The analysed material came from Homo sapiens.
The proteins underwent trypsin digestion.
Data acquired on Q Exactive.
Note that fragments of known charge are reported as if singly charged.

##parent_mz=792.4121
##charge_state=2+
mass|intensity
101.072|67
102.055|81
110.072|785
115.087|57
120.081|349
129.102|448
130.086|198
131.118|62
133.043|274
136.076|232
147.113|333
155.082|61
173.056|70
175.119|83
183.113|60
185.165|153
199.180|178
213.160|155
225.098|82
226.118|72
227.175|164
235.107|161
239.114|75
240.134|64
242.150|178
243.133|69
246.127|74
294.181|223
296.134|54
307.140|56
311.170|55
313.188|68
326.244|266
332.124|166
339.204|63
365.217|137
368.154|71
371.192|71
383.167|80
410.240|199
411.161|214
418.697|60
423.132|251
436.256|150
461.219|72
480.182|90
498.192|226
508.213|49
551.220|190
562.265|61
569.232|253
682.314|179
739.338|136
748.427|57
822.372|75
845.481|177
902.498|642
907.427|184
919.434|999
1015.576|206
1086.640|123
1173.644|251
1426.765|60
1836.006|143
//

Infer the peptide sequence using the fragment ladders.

The precursor appears at m/z 792.4121 with charge 2+; its neutral mass is 1582.810 Da.

Series: y; read from: C-terminus; start: water plus a proton (19.018):
y1 147.113: +128.095 = K
y2 294.181: +147.068 = F
y3 365.217: +71.036 = A
y4 436.256: +71.039 = A
y? 748.427: +312.171 = residues left unassigned
y? 845.481: +97.054 = P
y? 902.498: +57.017 = G
y? 1015.576: +113.078 = L/I
y? 1173.644: +158.068 = a gap that fits A + S, or G + T (order open)
Taking the last y ion from MH+ leaves 410.17 = residues left unassigned

b fragments, read from the N-terminus, starting with one proton (1.007):
b? 173.056: +172.049 = a gap that fits D + G (order open)
b? 411.161: +238.105 = a gap that fits H + T (order open)
b? 498.192: +87.031 = S
b? 569.232: +71.040 = A
b? 682.314: +113.082 = L/I
b? 739.338: +57.024 = G
b? 907.427: +168.089 = a gap that fits A + P (order open)

Across the two ladders, b 907.427 to the complement of y 748.427: 71.03 = A
Across the two ladders, b 907.427 to the complement of y 436.256: 241.14 = a gap that fits L/I + Q (order open)

Reading, N- to C-terminus: {172.049}{238.105}SALGPA{241.14}AAFK (unresolved stretches are given as masses). L stands for leucine or isoleucine, which have the same mass.

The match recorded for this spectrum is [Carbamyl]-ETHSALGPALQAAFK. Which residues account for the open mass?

[Carbamyl]-E accounts for the 172.049 gap (calc. 172.048).
TH accounts for the 238.105 gap (calc. 238.107).
LQ accounts for the 241.14 gap (calc. 241.143).
Whole peptide: calculated 1582.810 Da, measured 1582.810.

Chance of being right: 90%
Fragment matches: 147.11 = y1 +K; 294.18 = y2 +F; 365.22 = y3 +A; 436.26 = y4 +A; 748.43 = y7 +ALQ; 845.48 = y8 +P; 902.50 = y9 +G; 1015.58 = y10 +L; 1086.64 = y11 +A; 1173.64 = y12 +S; 173.06 = b1 +[Carbamyl]-E; 411.16 = b3 +TH; 498.19 = b4 +S; 569.23 = b5 +A; 682.31 = b6 +L; 739.34 = b7 +G; 418.70 = b8^2 +P; 907.43 = b9 +A; 129.10 = y1-H2O; 130.09 = y1-NH3; 480.18 = b4-H2O; 551.22 = b5-H2O; 383.17 = a3; 155.08 = int(GP); 225.10 = int(HS); 226.12 = int(GPA); 239.11 = int(TH); 242.15 = int(LQ); 296.13 = int(HSA); 313.19 = int(ALQ); 339.20 = int(ALGP); 410.24 = int(PALQ); 101.07 = imm. Q; 102.06 = imm. E; 110.07 = imm. H; 120.08 = imm. F